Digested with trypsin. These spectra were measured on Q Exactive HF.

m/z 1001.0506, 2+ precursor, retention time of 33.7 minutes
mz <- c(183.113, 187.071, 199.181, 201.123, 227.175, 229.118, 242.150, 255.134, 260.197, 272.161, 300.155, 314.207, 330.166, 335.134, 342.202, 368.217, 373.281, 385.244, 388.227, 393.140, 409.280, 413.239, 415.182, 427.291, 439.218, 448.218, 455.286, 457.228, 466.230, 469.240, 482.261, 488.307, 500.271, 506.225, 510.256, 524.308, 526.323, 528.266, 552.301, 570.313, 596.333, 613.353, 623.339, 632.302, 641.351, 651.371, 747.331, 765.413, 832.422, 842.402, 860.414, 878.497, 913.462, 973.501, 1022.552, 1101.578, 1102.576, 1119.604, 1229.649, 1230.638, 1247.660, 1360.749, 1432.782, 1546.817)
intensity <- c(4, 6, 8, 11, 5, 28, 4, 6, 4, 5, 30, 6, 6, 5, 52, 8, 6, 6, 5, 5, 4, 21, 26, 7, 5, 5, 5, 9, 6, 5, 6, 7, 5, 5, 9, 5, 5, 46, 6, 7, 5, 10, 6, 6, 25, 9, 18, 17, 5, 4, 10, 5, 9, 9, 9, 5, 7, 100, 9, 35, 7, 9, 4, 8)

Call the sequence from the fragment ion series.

The precursor at m/z 1001.0506, charge 2+, has a neutral mass of 2000.087 Da.

y ladder as read from the C-terminus, with water plus a proton (19.018) as the base:
y2 260.197: +241.179 = a gap (could be K + L/I, in either order)
y3 373.281: +113.084 = L/I
y4 488.307: +115.026 = D
y5 651.371: +163.064 = Y
y6 765.413: +114.042 = N
y7 878.497: +113.084 = L/I
y9 1022.552: +144.055 = a gap (could be G + S, in either order)
y10 1119.604: +97.052 = P
y11 1247.660: +128.056 = Q
y12 1360.749: +113.089 = L/I
y? 1546.817: +186.068 = a gap (could be W, or A + D, or E + G, in either order)
Subtracting the last y ion from MH+: 454.28 = unidentified residues

b series (read from the N-terminus; start 1.007, a proton):
b2 229.118: +228.111 = a gap (could be D + L/I, or E + V, or M + P, in either order)
b3 342.202: +113.084 = L/I
b4 455.286: +113.084 = L/I
b5 570.313: +115.027 = D
b6 641.351: +71.038 = A

Together the steps give {228.111}LLDALQP{144.055}LNYDL{241.179}, with each open stretch written as its mass. I and L are not distinguished.

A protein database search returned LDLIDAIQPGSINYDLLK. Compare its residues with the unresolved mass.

- LD: calculated 228.111, observed 228.111
- GS: calculated 144.053, observed 144.055
- LK: calculated 241.179, observed 241.179
Peptide mass: 2000.083 Da (calculated).

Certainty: 99%
Fragment matches: 187.071 int(DA) | 199.181 int(LI-28) | 201.123 a2 | 227.175 int(LI) | 229.118 b2 | 242.150 int(IQ) | 260.197 y2 | 300.155 int(IDA) | 314.207 a3 | 342.202 b3 | 373.281 y3 | 393.140 int(NYD) | 413.239 int(LIDA) | 427.291 a4 | 455.286 b4 | 457.228 int(DLID) | 469.240 int(PGSIN) | 488.307 y4 | 506.225 int(INYD) | 552.301 b5-18 | 570.313 b5 | 613.353 a6 | 623.339 b6-18 | 632.302 int(PGSINY) | 641.351 b6 | 651.371 y5 | 765.413 y6 | 878.497 y7 | 1022.552 y9 | 1102.576 y10-17 | 1119.604 y10 | 1229.649 y11-18 | 1230.638 y11-17 | 1247.660 y11 | 1360.749 y12 | 1546.817 y14